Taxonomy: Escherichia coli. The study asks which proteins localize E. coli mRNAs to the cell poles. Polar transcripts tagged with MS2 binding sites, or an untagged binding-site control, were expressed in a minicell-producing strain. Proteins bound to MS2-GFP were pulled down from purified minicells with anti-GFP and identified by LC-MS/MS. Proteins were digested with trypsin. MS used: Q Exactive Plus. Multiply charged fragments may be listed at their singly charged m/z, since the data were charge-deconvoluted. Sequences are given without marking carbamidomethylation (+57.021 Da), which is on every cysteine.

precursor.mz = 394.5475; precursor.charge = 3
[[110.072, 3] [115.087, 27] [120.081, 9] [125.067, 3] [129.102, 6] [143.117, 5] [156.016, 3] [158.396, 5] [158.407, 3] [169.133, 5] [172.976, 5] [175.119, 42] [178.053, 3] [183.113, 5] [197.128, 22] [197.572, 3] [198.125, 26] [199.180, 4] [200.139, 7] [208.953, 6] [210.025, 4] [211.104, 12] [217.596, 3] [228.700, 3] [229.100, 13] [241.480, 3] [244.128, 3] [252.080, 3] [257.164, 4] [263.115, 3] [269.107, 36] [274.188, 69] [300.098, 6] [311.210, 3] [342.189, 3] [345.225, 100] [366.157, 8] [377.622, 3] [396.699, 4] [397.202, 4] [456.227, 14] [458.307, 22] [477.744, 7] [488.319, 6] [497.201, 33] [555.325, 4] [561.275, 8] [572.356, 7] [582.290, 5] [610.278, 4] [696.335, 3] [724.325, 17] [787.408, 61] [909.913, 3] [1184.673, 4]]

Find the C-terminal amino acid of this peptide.
R, that is, arginine.

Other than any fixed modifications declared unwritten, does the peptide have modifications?
No modification to report.

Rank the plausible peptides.
MHPMLNIAVR
Certainty: 99%
Other possibilities: none

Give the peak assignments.
175.119 y(1) +R, 274.188 y(2) +V, 345.225 y(3) +A, 458.307 y(4) +I, 572.356 y(5) +N, 269.107 b(2) +MH, 366.157 b(3) +P, 497.201 b(4) +M, 610.278 b(5) +L, 724.325 b(6) +N, 257.164 y(2)-NH3, 555.325 y(5)-NH3, 582.290 a(5), 696.335 a(6), 229.100 int PM, 456.227 int PMLN, 110.072 imm. H

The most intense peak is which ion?
Peak m/z 345.225 -> y(3): the last 3 residues (AVR), charge 1+.

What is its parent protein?
Nus factor SuhB (suhB, P0ADG6), residues 1 to 10.

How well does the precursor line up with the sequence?
Computed m/z 394.5476, giving -0.2 ppm error.

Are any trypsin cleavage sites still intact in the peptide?
Zero missed sites.